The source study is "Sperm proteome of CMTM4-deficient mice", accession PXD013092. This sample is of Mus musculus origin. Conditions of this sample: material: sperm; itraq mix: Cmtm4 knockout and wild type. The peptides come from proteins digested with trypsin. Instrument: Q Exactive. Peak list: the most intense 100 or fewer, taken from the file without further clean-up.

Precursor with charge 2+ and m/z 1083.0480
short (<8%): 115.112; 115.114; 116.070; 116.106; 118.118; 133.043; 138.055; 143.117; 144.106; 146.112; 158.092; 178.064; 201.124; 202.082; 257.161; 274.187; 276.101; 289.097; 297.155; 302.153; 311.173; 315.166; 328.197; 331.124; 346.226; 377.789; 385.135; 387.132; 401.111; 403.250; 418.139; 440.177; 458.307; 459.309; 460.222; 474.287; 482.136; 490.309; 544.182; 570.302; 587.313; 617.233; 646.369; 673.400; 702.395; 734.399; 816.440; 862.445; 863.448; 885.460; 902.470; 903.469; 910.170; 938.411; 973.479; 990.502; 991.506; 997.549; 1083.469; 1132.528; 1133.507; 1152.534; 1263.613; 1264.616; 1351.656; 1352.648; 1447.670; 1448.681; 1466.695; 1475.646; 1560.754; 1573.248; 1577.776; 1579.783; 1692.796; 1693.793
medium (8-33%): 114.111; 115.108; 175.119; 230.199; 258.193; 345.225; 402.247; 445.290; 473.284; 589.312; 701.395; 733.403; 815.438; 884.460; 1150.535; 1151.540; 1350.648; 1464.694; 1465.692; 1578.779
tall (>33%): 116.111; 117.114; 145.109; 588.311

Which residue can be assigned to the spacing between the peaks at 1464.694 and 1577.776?
Between the peaks lies a gap of 113.082, matching leucine or isoleucine (L/I), for which the residue mass is 113.084.

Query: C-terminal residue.
R, that is, arginine.

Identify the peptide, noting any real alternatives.
1. [iTRAQ4plex]-ISGADINSIC[Carbamidomethyl]QESGMLAVR [0.99]

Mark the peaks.
* 114.111 = reporter ion
* 115.108 = reporter ion
* 115.112 = reporter ion
* 115.114 = reporter ion
* 116.106 = reporter ion
* 116.111 = reporter ion
* 117.114 = reporter ion
* 118.118 = reporter ion iso1
* 133.043 = Imm-C(cam)
* 145.109 = cleaved tag
* 146.112 = cleaved tag iso1
* 158.092 = y1-NH3
* 175.119 = y1
* 201.124 = int(SI)
* 202.082 = int(NS)
* 230.199 = a1
* 257.161 = y2-NH3
* 258.193 = b1
* 274.187 = y2
* 276.101 = int(SGM)
* 289.097 = int(C[Carbamidomethyl]Q)
* 297.155 = int(INS-H2O)
* 302.153 = int(GML)
* 315.166 = int(INS)
* 328.197 = y3-NH3
* 331.124 = int(SGAD)
* 345.225 = b2
* 346.226 = b2 iso1
* 402.247 = b3
* 403.250 = b3 iso1
* 418.139 = int(C[Carbamidomethyl]QE)
* 445.290 = a4
* 458.307 = y4
* 459.309 = y4 iso1
* 473.284 = b4
* 474.287 = b4 iso1
* 570.302 = b5-H2O
* 588.311 = b5
* 589.312 = b5 iso1
* 646.369 = y6
* 673.400 = a6
* 701.395 = b6
* 702.395 = b6 iso1
* 733.403 = y7
* 815.438 = b7
* 816.440 = b7 iso1
* 862.445 = y8
* 863.448 = y8 iso1
* 884.460 = b8-H2O
* 885.460 = b8-H2O iso1
* 902.470 = b8
* 903.469 = b8 iso1
* 973.479 = y9-NH3
* 990.502 = y9
* 991.506 = y9 iso1
* 997.549 = b9-H2O
* 1132.528 = y10-H2O
* 1133.507 = y10-NH3
* 1150.535 = y10
* 1151.540 = y10 iso1
* 1152.534 = y10 iso2
* 1263.613 = y11
* 1264.616 = y11 iso1
* 1350.648 = y12
* 1351.656 = y12 iso1
* 1352.648 = y12 iso2
* 1447.670 = y13-NH3
* 1448.681 = y13-NH3 iso1
* 1464.694 = y13
* 1465.692 = y13 iso1
* 1466.695 = y13 iso2
* 1560.754 = y14-NH3
* 1577.776 = y14
* 1578.779 = y14 iso1
* 1579.783 = y14 iso2
* 1692.796 = y15
* 1693.793 = y15 iso1

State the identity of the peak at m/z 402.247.
m/z 402.247 represents b3, namely the first 3 residues (ISG), charge 1+.

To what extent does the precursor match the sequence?
With a calculated m/z of 1083.0442, the error comes to +3.5 ppm.